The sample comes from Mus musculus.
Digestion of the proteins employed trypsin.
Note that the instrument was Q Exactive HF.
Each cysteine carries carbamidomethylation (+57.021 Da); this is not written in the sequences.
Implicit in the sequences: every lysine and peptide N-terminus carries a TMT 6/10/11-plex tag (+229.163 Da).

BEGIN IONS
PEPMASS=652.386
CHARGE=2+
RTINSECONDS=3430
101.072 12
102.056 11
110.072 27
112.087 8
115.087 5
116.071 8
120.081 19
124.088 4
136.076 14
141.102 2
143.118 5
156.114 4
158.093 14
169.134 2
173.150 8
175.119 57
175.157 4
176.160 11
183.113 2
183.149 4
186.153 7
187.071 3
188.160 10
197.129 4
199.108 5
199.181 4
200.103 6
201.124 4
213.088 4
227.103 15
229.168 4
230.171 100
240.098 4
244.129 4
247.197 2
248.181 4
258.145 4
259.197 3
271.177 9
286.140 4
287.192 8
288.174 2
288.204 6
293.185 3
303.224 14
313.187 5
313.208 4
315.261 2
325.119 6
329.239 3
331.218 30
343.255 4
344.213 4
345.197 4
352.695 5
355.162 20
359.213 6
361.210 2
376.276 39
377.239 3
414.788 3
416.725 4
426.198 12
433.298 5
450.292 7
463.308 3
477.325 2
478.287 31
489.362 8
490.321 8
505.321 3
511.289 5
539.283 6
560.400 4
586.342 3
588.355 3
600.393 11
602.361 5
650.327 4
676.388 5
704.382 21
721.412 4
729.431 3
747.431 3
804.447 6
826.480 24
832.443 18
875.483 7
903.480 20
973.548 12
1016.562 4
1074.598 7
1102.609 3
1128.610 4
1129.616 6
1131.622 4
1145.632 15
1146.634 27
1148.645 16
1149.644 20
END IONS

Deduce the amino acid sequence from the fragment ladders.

The precursor ion at m/z 652.386 carries charge 2+, so its neutral mass is 1302.757 Da.

y ladder, read from the C-terminal end, beginning with water plus a proton (19.018):
y1 175.119: +156.101 = R
y2 288.204: +113.085 = L/I
y? 729.431: +441.227 = a gap of unknown composition
y? 826.480: +97.049 = P
y? 973.548: +147.068 = F
Final y -> MH+: 330.22 = T with the terminal +229.16

From a start of one proton (1.007), the b ions read from the N-terminal end:
b1 331.218: +330.211 = T with the terminal +229.16
b2 478.287: +147.069 = F
b4 704.382: +226.095 = a mass that would fit E + P
b5 832.443: +128.061 = Q
b6 903.480: +71.037 = A
b7 1016.562: +113.082 = L/I
From: last b ion; to: whole peptide (MH+ - H2O); difference: 269.19 = a mass that would fit L/I + R

Across the two ladders, b 704.382 to the complement of y 729.431: 129.04 = E

So the match is TFPEQALLR, and its mass works out to 1302.750 Da. The ladders do not distinguish L from I.

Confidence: confident, 99%
Fragment matches:
| m/z | ion |
|---|---|
| 101.072 | imm. Q |
| 102.056 | imm. E |
| 112.087 | imm. R-NH3 |
| 120.081 | imm. F |
| 158.093 | y1-NH3 |
| 175.119 | y1 |
| 230.171 | cleaved tag |
| 271.177 | y2-NH3 |
| 288.204 | y2 |
| 303.224 | a1 |
| 313.187 | int(QAL) |
| 331.218 | b1 |
| 355.162 | int(PEQ) |
| 426.198 | int(PEQA) |
| 450.292 | a2 |
| 478.287 | b2 |
| 539.283 | int(PEQAL) |
| 676.388 | a4 |
| 704.382 | b4 |
| 729.431 | y6 |
| 804.447 | a5 |
| 826.480 | y7 |
| 832.443 | b5 |
| 875.483 | a6 |
| 903.480 | b6 |
| 973.548 | y8 |
| 1016.562 | b7 |